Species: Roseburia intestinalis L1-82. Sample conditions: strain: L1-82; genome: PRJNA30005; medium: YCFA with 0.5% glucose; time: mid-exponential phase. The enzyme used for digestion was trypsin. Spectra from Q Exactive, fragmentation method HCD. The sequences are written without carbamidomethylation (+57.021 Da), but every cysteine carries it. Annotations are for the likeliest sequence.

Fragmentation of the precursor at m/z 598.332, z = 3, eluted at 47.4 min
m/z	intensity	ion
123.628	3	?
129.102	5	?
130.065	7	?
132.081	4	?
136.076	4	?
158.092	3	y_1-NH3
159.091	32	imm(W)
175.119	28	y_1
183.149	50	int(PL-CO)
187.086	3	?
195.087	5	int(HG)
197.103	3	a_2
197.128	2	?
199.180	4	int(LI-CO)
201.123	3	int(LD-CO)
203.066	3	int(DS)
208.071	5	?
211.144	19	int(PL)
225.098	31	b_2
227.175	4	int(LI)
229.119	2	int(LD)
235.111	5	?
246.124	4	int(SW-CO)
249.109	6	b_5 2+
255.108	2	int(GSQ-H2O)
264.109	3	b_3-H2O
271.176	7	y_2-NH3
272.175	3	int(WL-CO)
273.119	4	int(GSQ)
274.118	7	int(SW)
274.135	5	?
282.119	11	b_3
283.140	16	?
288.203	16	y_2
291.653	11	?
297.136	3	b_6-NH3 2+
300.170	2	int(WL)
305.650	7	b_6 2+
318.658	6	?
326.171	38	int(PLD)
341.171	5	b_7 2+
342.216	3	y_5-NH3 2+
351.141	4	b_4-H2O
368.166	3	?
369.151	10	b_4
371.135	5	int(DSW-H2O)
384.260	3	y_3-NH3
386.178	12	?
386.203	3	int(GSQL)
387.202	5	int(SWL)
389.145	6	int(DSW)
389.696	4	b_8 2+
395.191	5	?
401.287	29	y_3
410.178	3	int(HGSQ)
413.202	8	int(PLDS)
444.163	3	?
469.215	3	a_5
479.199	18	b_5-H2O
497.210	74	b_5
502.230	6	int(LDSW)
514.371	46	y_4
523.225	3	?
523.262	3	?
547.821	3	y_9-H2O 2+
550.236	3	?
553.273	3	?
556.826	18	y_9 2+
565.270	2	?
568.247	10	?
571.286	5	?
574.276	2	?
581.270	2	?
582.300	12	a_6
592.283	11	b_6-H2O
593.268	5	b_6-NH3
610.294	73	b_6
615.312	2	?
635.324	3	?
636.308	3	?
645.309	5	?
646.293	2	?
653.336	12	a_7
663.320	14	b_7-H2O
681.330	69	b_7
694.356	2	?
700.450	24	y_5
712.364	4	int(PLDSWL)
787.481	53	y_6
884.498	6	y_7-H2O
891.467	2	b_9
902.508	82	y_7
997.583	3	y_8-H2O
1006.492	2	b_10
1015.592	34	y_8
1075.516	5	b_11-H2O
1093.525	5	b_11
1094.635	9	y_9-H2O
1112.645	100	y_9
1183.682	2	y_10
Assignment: SHGSQLAPLDSWLILR
Confidence in the match: 99%
Alternatives: -
Calculated mass: 1791.9632 Da; Intensity explained: 88%; Bond coverage: 14 of 15; Protein match: Cys/Met metabolism PLP-dependent enzyme (mccB, C7GD73); Protein's organism: Roseburia intestinalis; Precursor neutral mass: 1791.974 Da